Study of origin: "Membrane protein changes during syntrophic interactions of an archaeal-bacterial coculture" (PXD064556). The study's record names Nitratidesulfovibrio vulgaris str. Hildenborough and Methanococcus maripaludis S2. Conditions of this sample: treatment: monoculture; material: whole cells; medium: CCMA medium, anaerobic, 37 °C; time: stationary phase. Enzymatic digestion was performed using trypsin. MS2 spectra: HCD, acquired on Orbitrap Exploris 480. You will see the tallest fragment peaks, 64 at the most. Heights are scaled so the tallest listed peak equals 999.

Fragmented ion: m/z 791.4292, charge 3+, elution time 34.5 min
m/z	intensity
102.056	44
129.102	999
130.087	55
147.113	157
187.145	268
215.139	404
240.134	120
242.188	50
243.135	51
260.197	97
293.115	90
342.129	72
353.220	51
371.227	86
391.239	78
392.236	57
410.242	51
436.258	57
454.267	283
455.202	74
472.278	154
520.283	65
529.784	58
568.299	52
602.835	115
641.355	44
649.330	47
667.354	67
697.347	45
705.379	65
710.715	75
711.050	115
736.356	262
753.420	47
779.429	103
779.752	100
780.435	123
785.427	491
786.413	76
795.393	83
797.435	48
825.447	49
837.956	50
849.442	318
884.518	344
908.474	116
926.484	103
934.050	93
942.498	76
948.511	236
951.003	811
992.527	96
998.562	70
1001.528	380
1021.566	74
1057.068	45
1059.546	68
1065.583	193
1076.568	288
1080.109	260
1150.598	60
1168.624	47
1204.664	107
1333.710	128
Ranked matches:
1. EIKTPEDLIEKQVLSEEMIK, 99%
Molecular formula: C104H178N24O36S | Theoretical neutral mass: 2371.2556 Da | Intensity explained: 79% | From protein: Phosphoenolpyruvate synthase (ppsA, Q6LY97) | Position in protein: 262-281 | Protein's organism: Methanococcus maripaludis | Measured neutral mass: 2371.266 Da | Order not fixed by the main ion series: E1-I2, P5-E6
Assigned peaks:
| m/z | ion |
|---|---|
| 147.113 | y1 |
| 260.197 | y2 |
| 391.239 | y3 |
| 520.283 | y4 |
| 649.330 | y5 |
| 736.356 | y6 |
| 849.442 | y7 |
| 948.511 | y8 |
| 1076.568 | y9 |
| 1204.664 | y10 |
| 602.835 | y10^2 |
| 1333.710 | y11 |
| 667.354 | y11^2 |
| 780.435 | y13^2 |
| 837.956 | y14^2 |
| 951.003 | y16^2 |
| 1001.528 | y17^2 |
| 1065.583 | y18^2 |
| 710.715 | y18^3 |
| 243.135 | b2 |
| 371.227 | b3 |
| 472.278 | b4 |
| 926.484 | b8 |
| 1168.624 | b10 |
| 129.102 | y1-18 |
| 130.087 | y1-17 |
| 242.188 | y2-18 |
| 1059.546 | y9-17 |
| 529.784 | y9-18^2 |
| 942.498 | y16-17^2 |
| 992.527 | y17-18^2 |
| 1057.068 | y18-17^2 |
| 353.220 | b3-18 |
| 454.267 | b4-18 |
| 795.393 | b7-18 |
| 908.474 | b8-18 |
| 1021.566 | b9-18 |
| 1150.598 | b10-18 |
| 753.420 | b13-18^2 |
| 102.056 | a1 |
| 215.139 | a2 |
| 785.427 | parent-18^3 |
| 342.129 | int(PED) |
| 568.299 | int(PEDLI) |
| 697.347 | int(PEDLIE) |
| 711.050 | y18^3 13C |